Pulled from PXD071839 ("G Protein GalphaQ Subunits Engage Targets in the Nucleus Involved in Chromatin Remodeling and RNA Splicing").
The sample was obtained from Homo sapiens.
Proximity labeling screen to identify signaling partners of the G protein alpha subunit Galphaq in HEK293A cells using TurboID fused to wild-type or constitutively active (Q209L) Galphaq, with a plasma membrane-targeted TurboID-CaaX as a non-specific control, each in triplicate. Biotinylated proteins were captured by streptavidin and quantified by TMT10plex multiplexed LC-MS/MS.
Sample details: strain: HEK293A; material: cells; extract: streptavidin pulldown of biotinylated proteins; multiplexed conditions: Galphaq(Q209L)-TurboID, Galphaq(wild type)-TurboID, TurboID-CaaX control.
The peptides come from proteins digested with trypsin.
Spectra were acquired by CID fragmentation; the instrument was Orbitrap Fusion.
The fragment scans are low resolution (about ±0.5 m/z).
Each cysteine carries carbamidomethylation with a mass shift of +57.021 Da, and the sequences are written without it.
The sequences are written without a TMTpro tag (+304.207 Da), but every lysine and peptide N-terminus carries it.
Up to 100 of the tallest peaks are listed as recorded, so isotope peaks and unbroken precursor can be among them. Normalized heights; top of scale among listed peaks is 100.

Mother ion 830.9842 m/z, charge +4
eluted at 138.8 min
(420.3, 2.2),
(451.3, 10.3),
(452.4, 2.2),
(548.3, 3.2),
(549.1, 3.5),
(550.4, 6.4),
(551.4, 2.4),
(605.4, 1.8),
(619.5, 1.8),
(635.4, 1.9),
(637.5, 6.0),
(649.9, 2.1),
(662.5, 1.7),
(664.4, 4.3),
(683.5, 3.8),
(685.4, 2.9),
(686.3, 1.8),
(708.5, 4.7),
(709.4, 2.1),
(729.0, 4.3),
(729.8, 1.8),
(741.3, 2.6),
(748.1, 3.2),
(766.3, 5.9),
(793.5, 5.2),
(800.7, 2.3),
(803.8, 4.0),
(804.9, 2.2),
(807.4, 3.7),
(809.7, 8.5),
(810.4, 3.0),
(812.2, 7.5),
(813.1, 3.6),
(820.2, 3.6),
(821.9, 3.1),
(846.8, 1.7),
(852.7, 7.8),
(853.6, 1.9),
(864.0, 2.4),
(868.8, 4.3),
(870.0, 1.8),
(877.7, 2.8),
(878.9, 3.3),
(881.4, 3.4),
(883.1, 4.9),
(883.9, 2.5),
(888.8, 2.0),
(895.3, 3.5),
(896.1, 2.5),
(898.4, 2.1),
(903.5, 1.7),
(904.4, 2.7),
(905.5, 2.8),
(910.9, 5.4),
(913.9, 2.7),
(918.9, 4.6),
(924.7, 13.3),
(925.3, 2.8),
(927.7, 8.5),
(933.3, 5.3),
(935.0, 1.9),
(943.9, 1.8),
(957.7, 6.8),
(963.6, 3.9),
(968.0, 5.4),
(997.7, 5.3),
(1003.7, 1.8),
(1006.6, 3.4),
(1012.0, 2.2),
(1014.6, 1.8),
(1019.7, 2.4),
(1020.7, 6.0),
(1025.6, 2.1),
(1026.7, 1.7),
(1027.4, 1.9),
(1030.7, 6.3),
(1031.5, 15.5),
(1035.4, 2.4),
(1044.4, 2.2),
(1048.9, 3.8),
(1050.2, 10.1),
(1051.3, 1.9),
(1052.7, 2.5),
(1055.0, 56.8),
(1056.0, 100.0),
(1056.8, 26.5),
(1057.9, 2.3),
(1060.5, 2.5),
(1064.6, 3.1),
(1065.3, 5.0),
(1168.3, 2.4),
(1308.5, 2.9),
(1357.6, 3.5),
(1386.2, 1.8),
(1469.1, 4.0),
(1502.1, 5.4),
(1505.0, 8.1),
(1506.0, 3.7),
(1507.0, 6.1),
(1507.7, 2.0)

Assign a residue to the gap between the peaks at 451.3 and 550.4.
The gap comes to 99.1. The residue that fits is valine (V), residue mass 99.1.

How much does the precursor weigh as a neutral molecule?
3319.908 Da, found by subtracting 1.00728 from the m/z and multiplying the difference by 4.

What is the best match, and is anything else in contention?
  DELASLKEQLEEKESEVK (0.99)

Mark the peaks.
y1 451.3, b13^3 809.7, y2 550.4, y4 766.3, b2 549.1, y2 M+1 551.4, y1 M+1 452.4, b1 420.3

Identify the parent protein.
Liprin-beta-1 (PPFIBP1, Q86W92), residues 264 to 281.

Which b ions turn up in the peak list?
b1, b2 and b13.

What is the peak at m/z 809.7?
m/z 809.7 is due to b13^3, that is, the first 13 residues (DELASLKEQLEEK), charge 3+.